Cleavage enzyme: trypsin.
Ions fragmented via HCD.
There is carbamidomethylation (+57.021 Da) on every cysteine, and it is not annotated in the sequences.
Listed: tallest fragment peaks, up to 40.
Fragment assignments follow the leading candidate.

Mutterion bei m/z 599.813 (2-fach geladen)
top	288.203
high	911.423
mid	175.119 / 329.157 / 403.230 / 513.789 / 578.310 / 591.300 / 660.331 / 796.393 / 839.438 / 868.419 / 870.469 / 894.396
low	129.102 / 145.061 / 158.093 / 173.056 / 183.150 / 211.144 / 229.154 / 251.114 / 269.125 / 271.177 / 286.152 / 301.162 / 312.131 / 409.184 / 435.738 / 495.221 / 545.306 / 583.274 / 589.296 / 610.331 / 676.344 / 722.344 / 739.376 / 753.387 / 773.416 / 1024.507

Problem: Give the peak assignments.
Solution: 288.20 is y(2) | 911.42 is b(8) | 870.47 is y(8) | 175.12 is y(1) | 329.16 is b(2) | 403.23 is y(3) | 894.40 is b(8)-NH3 | 796.39 is b(7) | 591.30 is parent-NH3++ | 513.79 is y(9)++ | 660.33 is y(6) | 271.18 is y(2)-NH3 | 435.74 is y(8)++ | 301.16 is a(2) | 158.09 is y(1)-NH3 | 173.06 is b(1) | 589.30 is y(5) | 183.15 is int(PL-CO) | 773.42 is y(7) | 312.13 is b(2)-NH3 | 211.14 is int(PL) | 583.27 is int(PLAADD) | 610.33 is b(5) | 1024.51 is b(9) | 409.18 is b(3)-NH3 | 145.06 is a(1)

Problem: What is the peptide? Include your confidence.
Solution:
1. (+43.01)-ERPLAADDLR	99%

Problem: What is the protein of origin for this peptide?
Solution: Neurobeachin-like protein 2 (NBEAL2, Q6ZNJ1), residues 1078 to 1087.